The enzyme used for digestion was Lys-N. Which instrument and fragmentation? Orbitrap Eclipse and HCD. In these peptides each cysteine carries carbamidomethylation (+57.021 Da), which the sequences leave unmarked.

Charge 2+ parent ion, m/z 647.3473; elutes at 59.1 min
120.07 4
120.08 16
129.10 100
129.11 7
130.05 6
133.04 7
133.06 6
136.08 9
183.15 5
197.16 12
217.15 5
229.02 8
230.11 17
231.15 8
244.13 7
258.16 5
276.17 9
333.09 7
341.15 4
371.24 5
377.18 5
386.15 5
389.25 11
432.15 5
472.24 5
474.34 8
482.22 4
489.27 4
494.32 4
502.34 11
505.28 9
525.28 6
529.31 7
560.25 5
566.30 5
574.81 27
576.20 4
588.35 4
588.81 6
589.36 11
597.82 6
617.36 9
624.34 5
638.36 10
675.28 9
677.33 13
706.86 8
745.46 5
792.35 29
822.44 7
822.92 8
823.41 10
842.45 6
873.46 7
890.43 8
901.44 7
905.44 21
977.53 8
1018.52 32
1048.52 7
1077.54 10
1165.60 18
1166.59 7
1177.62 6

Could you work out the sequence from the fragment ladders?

The 2+ precursor ion, m/z 647.3473, has neutral mass 1292.680 Da.

The y ladder begins at 19.018 (water plus a proton) and is read from the C-terminus:
y2 217.15: +198.13 = a gap consistent with V + V
y3 377.18: +160.03 = C(+57.02)
y? 677.33: +300.15 = a gap that this step does not resolve
y? 792.35: +115.02 = D
y? 905.44: +113.09 = L/I
y? 1018.52: +113.08 = L/I
y? 1165.60: +147.08 = F
Gap between the last y ion and the whole peptide (MH+): 128.09 = K

b ladder, read from the N-terminal end, beginning with a proton (1.007):
b2 276.17: +275.16 = a gap, perhaps F + K
b3 389.25: +113.08 = L/I
b4 502.34: +113.09 = L/I
b5 617.36: +115.02 = D
b6 745.46: +128.10 = K
b? 1077.54: +332.08 = a gap that this step does not resolve
How far from the last b ion to MH+ minus water? 198.14 = a gap consistent with V + V

The complement of y 377.18 lies 172.05 from b 745.46: a gap, perhaps D + G

From these steps alone: KFLLDK<172.05>C<198.13>. Any L could be I.

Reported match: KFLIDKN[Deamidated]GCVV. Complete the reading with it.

172.05: N[Deamidated]G, 172.048 by calculation
198.13: VV, 198.137 by calculation
Peptide mass: 1292.680 Da (calculated).

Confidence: probable
Peak labels:
F immonium	120.08
C(cam) immonium	133.04
y2+	217.15
b2-H2O+	258.16
b2+	276.17
int N[Deamidated]GC	333.09
b3-H2O+	371.24
y3+	377.18
b3+	389.25
int N[Deamidated]GCV	432.15
a4+	474.34
int FLID	489.27
b4+	502.34
b10++	588.81
b5+	617.36
y6+	677.33
b6+	745.46
y7+	792.35
y8+	905.44
y9+	1018.52
b9+	1077.54
y10+	1165.60